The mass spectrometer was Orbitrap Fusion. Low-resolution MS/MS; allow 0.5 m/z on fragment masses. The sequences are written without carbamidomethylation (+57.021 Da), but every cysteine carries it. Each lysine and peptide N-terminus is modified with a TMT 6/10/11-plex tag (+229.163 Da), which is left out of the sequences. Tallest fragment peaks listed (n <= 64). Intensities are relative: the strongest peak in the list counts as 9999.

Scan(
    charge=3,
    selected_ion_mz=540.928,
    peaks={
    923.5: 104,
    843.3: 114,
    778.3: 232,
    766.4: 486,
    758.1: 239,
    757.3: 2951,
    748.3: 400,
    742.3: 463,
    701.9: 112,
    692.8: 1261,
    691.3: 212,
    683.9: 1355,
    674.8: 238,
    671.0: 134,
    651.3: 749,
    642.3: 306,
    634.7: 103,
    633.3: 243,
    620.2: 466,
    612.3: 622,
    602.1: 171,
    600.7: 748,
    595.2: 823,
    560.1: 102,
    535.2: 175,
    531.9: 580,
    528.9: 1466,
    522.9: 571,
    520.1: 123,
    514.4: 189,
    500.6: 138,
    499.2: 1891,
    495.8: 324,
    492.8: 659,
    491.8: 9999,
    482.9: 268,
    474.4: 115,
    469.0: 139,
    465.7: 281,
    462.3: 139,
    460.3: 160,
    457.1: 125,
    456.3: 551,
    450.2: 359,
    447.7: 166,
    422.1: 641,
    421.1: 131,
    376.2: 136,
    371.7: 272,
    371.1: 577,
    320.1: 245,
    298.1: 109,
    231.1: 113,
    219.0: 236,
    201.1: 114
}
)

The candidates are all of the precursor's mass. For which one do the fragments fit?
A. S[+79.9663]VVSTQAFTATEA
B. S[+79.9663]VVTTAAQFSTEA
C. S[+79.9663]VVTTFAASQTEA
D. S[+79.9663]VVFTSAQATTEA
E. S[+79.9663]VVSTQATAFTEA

D, i.e. S[+79.9663]VVFTSAQATTEA. The counts of b and y ions that match are 5 for A, 4 for B, 5 for C, 11 for D and 4 for E.

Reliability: 99%
Annotation: 757.3 is b12-H2O^2+ | 692.8 is b11-H2O^2+ | 595.2 is b3 | 651.3 is b10^2+ | 600.7 is b9^2+ | 766.4 is b12^2+ | 620.2 is y6 | 742.3 is b4 | 642.3 is b10-H2O^2+ | 465.7 is b6^2+ | 320.1 is y3 | 219.0 is y2 | 778.3 is y8 | 691.3 is y7